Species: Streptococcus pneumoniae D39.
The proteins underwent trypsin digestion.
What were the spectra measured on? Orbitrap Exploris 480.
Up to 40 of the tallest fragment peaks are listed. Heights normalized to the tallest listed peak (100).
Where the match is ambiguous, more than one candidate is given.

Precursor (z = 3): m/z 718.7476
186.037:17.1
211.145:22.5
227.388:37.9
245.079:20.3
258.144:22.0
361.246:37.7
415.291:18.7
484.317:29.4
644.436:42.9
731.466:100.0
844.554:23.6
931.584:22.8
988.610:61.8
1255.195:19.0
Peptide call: IEKLPLVDEEGSLSGLITIK (90%)
Modifications: none
Calculated monoisotopic mass: 2153.2195 Da
Matched intensity: 80%
Backbone bonds with an ion: 7 of 19
Order not fixed by the main ion series: I1-L4, P5-E10, G15-I17, T18-K20
Matched peaks: 211.145 LP internal | 245.079 DE internal | 258.144 EK internal | 361.246 y3 | 484.317 b4 | 644.436 y6 | 731.466 y7 | 844.554 y8 | 931.584 y9 | 988.610 y10